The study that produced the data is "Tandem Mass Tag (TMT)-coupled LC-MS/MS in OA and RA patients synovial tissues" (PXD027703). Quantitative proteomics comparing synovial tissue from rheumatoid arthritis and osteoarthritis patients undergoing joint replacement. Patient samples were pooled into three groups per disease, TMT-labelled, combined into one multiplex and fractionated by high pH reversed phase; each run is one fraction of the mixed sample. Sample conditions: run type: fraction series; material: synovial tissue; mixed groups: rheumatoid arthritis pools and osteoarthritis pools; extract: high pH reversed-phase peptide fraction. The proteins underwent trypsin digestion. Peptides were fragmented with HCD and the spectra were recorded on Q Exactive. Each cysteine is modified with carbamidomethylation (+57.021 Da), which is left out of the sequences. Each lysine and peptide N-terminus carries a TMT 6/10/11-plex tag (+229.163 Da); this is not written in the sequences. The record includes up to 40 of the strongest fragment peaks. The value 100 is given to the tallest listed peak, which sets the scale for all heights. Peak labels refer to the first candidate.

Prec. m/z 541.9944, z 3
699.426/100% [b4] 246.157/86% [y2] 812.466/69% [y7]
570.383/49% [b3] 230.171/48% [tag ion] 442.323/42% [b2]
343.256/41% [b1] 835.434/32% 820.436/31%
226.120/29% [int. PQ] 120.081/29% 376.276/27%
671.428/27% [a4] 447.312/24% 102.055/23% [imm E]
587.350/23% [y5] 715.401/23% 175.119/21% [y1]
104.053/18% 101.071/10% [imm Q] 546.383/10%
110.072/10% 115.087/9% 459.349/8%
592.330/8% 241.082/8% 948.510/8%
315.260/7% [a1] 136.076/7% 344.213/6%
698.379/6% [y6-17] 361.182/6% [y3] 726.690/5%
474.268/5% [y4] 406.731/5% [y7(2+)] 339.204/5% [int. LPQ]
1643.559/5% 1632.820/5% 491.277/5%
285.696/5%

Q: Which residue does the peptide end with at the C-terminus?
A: R = arginine.

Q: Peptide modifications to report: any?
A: No, there is none to report.

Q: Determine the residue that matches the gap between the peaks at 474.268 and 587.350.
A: Gap of 113.082 observed, consistent with residue mass 113.084 for leucine or isoleucine (L/I).

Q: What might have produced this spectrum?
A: IVQELPQLLDAR (secure, 99%)

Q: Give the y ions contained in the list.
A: y1, y2, y3, y4, y5 and y7.

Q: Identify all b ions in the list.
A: b1, b2, b3 and b4.

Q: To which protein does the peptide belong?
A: Neutral cholesterol ester hydrolase 1 (NCEH1, Q6PIU2), residues 312 to 323.